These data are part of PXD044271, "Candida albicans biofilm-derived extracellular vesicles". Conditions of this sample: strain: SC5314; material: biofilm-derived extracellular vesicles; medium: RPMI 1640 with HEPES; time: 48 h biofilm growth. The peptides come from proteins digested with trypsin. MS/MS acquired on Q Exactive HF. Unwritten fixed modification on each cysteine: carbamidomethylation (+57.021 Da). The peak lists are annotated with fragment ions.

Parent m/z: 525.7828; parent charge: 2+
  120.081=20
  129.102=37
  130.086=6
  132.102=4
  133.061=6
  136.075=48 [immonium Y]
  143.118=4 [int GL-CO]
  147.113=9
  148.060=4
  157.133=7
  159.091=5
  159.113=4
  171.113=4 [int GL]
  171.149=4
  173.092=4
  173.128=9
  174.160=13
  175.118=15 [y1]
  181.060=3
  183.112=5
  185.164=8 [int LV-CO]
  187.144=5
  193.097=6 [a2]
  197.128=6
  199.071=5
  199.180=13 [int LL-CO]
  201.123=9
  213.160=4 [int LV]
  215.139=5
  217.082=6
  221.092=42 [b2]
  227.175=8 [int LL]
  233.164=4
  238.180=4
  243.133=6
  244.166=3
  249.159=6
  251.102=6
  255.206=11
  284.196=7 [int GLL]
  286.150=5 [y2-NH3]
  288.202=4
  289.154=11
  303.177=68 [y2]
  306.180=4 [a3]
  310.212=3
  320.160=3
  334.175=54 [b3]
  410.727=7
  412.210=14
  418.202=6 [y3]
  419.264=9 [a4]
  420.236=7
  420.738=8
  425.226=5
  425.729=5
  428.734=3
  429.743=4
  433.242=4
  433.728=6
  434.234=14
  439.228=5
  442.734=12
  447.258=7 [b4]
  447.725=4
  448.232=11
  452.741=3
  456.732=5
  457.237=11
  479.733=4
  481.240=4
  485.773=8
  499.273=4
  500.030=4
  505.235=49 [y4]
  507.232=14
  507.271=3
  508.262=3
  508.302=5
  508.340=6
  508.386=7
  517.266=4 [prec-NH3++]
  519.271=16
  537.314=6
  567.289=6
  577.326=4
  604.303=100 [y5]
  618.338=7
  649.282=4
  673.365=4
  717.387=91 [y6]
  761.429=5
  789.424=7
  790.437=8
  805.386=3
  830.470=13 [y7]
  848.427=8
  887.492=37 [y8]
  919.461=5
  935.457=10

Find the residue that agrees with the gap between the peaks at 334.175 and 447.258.
The residue matching the gap of 113.083 is leucine or isoleucine (L/I), residue mass 113.084.

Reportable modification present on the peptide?
No modification to report.

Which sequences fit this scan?
YGLLVSDQR
Match probability: 0.99

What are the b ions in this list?
b2, b3 and b4.

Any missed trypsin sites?
None present.

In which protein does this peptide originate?
Glucose-signaling factor 2 (CAALFM_C100210CA, A0A1D8PC56), residues 351 to 359.